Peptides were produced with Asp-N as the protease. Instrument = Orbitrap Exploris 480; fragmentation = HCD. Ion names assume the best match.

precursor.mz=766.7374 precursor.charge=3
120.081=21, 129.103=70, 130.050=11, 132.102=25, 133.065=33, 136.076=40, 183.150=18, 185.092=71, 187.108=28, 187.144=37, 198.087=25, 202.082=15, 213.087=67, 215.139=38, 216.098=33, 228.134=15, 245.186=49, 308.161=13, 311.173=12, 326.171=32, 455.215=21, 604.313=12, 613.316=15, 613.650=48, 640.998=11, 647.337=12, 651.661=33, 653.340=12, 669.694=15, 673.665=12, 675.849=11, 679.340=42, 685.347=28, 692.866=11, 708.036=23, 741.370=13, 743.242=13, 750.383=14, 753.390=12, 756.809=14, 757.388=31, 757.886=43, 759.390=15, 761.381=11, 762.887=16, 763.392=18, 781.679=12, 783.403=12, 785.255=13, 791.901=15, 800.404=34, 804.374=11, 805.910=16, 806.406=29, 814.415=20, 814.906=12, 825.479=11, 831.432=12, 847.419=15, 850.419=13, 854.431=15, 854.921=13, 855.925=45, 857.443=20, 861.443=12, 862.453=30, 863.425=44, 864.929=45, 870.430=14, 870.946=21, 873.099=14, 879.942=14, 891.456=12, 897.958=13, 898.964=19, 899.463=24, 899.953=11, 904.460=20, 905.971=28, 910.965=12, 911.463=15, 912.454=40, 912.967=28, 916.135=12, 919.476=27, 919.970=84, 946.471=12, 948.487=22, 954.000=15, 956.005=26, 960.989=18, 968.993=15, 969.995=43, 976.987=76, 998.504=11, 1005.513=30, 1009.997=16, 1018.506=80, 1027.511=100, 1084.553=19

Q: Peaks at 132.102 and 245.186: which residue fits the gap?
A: Observed 113.084, residue mass 113.084, matched to leucine or isoleucine (L/I).

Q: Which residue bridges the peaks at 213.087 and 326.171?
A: A residue mass of 113.084, that of leucine or isoleucine (L/I), matches the observed gap of 113.084.

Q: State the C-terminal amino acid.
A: Leucine or isoleucine, L/I.

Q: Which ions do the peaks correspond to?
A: 132.102 (y(1)) | 185.092 (a(2)) | 213.087 (b(2)) | 245.186 (y(2)) | 308.161 (b(3)-H2O) | 326.171 (b(3)) | 455.215 (b(4)) | 762.887 (b(13)²⁺) | 763.392 (b(13)²⁺ isotope) | 806.406 (b(14)²⁺) | 863.425 (b(15)²⁺) | 910.965 (b(16)-H2O²⁺) | 911.463 (b(16)-H2O²⁺ isotope) | 919.970 (b(16)²⁺) | 976.987 (b(17)²⁺) | 1018.506 (b(18)-H2O²⁺) | 1027.511 (b(18)²⁺)

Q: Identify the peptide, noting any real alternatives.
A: DPIENEEDRKKAVSNINTLL
Est. probability: 99%